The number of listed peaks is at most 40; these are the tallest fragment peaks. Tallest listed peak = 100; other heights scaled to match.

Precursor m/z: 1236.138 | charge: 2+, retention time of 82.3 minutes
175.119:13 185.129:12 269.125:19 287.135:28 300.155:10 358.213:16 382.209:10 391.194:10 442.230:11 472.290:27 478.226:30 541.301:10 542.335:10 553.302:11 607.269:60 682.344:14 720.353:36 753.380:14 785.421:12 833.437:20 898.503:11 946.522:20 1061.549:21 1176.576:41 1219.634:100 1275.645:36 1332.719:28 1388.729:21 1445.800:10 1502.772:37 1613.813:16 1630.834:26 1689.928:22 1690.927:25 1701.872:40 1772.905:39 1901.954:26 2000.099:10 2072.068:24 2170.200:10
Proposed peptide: ANTIGLEAAQNLVDDLLIESSER
Match confidence: secure, 99%
Modified residues: none
Calculated monoisotopic mass: 2470.2551 Da
Backbone bonds with an ion: 18 of 22
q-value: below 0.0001
Protein's organism: Photorhabdus laumondii
Stretches of unproven order: A1-T3, G5-L6, S21-E22
Annotation:
m/z 175.119: y1
m/z 391.194: y3
m/z 478.226: y4
m/z 607.269: y5
m/z 720.353: y6
m/z 833.437: y7
m/z 946.522: y8
m/z 1061.549: y9
m/z 1176.576: y10
m/z 1275.645: y11
m/z 1388.729: y12
m/z 1502.772: y13
m/z 1630.834: y14
m/z 1701.872: y15
m/z 1772.905: y16
m/z 1901.954: y17
m/z 2072.068: y19
m/z 287.135: b3
m/z 1613.813: y14-17
m/z 269.125: b3-18
m/z 382.209: b4-18
m/z 553.302: b6-17
m/z 682.344: b7-17
m/z 753.380: b8-17
m/z 300.155: int GLE
m/z 442.230: int NLVD

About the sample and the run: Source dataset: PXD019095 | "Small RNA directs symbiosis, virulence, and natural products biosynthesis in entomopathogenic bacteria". Species: Photorhabdus laumondii. Digested with trypsin. The spectra were recorded on Q Exactive.